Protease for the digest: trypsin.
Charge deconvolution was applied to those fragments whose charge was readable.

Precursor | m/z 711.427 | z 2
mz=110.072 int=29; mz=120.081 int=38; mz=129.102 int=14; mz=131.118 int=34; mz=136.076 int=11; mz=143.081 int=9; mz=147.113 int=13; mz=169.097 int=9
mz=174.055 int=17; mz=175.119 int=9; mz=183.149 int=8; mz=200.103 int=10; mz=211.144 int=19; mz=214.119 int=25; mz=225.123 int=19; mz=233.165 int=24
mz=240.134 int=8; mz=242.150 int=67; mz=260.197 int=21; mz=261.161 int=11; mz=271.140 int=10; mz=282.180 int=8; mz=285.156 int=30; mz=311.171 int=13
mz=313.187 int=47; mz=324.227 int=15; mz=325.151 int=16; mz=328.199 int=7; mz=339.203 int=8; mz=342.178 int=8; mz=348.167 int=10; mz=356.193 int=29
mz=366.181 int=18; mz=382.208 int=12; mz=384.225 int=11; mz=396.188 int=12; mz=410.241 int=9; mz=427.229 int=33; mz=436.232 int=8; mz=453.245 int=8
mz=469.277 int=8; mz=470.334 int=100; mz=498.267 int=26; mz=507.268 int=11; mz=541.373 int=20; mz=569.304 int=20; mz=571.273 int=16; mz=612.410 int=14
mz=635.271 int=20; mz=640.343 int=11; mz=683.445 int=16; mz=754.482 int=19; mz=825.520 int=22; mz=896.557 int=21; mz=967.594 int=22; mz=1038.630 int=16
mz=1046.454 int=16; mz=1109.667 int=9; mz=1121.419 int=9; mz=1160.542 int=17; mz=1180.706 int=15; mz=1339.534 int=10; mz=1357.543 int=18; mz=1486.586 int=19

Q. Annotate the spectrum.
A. 147.11 [y1 +K], 260.20 [y2 +L], 470.33 [y4 +PL], 541.37 [y5 +A], 612.41 [y6 +A], 683.45 [y7 +A], 754.48 [y8 +A], 825.52 [y9 +A], 896.56 [y10 +A], 967.59 [y11 +A], 1038.63 [y12 +A], 1109.67 [y13 +A], 1180.71 [y14 +A], 242.15 [b2 +LQ], 313.19 [b3 +A], 384.23 [b4 +A], 129.10 [y1-H2O], 225.12 [b2-NH3], 214.12 [AAA internal], 240.13 [AAP internal], 271.14 [QAA internal], 282.18 [APL internal], 285.16 [AAAA internal], 311.17 [AAAP internal], 324.23 [PLL internal], 342.18 [QAAA internal]

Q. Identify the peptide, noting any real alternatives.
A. LQAAAAAAAAAAPLLK (prob. 99%)